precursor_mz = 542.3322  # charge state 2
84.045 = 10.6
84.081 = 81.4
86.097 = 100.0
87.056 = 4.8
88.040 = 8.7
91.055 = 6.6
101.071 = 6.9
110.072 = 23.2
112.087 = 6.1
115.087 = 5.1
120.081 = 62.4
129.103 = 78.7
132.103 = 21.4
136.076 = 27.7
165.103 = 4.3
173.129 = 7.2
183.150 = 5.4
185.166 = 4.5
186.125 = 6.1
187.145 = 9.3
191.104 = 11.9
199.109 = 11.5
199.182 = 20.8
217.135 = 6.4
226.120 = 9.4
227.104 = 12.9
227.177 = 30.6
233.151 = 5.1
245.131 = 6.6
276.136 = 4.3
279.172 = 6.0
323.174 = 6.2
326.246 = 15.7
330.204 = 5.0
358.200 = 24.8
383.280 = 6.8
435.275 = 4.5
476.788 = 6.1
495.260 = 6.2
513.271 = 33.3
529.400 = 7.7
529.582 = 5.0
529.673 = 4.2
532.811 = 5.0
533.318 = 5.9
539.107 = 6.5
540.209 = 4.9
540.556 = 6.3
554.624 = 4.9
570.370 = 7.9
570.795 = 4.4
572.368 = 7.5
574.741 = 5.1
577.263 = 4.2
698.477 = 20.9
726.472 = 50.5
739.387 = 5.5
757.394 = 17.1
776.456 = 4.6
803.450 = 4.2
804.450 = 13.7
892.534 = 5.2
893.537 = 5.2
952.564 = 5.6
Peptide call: ILRFPVPEL 80%; else another sequence or form 20%
Measured neutral mass: 1082.650 Da
Annotated peaks:
84.045 = 10.6 "immonium E-H2O"
84.081 = 81.4 "unknown"
86.097 = 100.0 "immonium L/I"
87.056 = 4.8 "unknown"
88.040 = 8.7 "unknown"
91.055 = 6.6 "unknown"
101.071 = 6.9 "unknown"
110.072 = 23.2 "unknown"
112.087 = 6.1 "immonium R-NH3"
115.087 = 5.1 "unknown"
120.081 = 62.4 "immonium F"
129.103 = 78.7 "unknown"
132.103 = 21.4 "y1"
136.076 = 27.7 "unknown"
165.103 = 4.3 "unknown"
173.129 = 7.2 "unknown"
183.150 = 5.4 "unknown"
185.166 = 4.5 "unknown"
186.125 = 6.1 "unknown"
187.145 = 9.3 "unknown"
191.104 = 11.9 "unknown"
199.109 = 11.5 "unknown"
199.182 = 20.8 "a2"
217.135 = 6.4 "unknown"
226.120 = 9.4 "unknown"
227.104 = 12.9 "unknown"
227.177 = 30.6 "b2"
233.151 = 5.1 "unknown"
245.131 = 6.6 "unknown"
276.136 = 4.3 "unknown"
279.172 = 6.0 "unknown"
323.174 = 6.2 "unknown"
326.246 = 15.7 "unknown"
330.204 = 5.0 "unknown"
358.200 = 24.8 "y3"
383.280 = 6.8 "b3"
435.275 = 4.5 "unknown"
476.788 = 6.1 "b8^2"
495.260 = 6.2 "unknown"
513.271 = 33.3 "unknown"
529.400 = 7.7 "unknown"
529.582 = 5.0 "unknown"
529.673 = 4.2 "unknown"
532.811 = 5.0 "unknown"
533.318 = 5.9 "unknown"
539.107 = 6.5 "unknown"
540.209 = 4.9 "unknown"
540.556 = 6.3 "unknown"
554.624 = 4.9 "unknown"
570.370 = 7.9 "unknown"
570.795 = 4.4 "unknown"
572.368 = 7.5 "unknown"
574.741 = 5.1 "unknown"
577.263 = 4.2 "unknown"
698.477 = 20.9 "a6"
726.472 = 50.5 "b6"
739.387 = 5.5 "unknown"
757.394 = 17.1 "unknown"
776.456 = 4.6 "unknown"
803.450 = 4.2 "unknown"
804.450 = 13.7 "unknown"
892.534 = 5.2 "unknown"
893.537 = 5.2 "unknown"
952.564 = 5.6 "b8"

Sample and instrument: The material is from Homo sapiens. The analysis was done without digesting the sample with a protease. MS/MS on Orbitrap Fusion, fragmentation by HCD.